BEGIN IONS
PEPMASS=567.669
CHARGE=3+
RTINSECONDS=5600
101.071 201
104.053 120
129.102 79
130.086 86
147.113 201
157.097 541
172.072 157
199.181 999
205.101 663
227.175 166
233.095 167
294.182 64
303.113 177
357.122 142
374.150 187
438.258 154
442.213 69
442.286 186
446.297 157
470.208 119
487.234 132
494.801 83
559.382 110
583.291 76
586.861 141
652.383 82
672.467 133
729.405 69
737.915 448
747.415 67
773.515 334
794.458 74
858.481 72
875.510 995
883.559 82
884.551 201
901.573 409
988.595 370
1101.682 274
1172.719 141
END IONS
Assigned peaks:
  147.113 y(1) +K
  294.182 y(2) +F
  875.510 y(7)
  438.258 y(7) 2+
  988.595 y(8) +L
  494.801 y(8) 2+
  1101.682 y(9) +L
  1172.719 y(10) +A
  586.861 y(10) 2+
  652.383 y(11) 2+ +M
  737.915 y(13) 2+ +GN
  794.458 y(14) 2+ +I
  227.175 b(2) +LI
  129.102 y(1)-H2O
  130.086 y(1)-NH3
  858.481 y(7)-NH3
  729.405 y(13)-NH3 2+
  583.291 b(6)-NH3
  199.181 a(2)
  172.072 internal-GN
  303.113 internal-GNM
  374.150 internal-GNMA
  101.071 imm. Q
  104.053 imm. M
Assignment: LIGNMALLPLRSQFK, probability 99%
Chemical formula: C78H133N21O19S
Calculated mass: 1699.9807 Da
Matched intensity: 61%
Backbone bonds with an ion: 9 of 14
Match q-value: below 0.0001
Species: Mus musculus
Precursor neutral mass: 1699.985 Da
Residues whose order the peaks leave open: G3-N4, P9-Q13
Probably co-isolated: TMQTLLSLVK, 2+, precursor 567.34. Ions: b(2) 233.095, y(4) 446.297, y(5) 559.382, y(6) 672.467, y(7) 773.515, y(8) 901.573

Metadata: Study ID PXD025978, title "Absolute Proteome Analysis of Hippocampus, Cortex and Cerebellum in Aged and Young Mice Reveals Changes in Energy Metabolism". The biological source of the sample is Mus musculus. Recorded for this sample: strain: C57BL/10J; extract: SDS lysate, MED FASP LysC and trypsin digest. Digestion enzyme: trypsin. Fragment spectra were generated by HCD and measured on Q Exactive HF.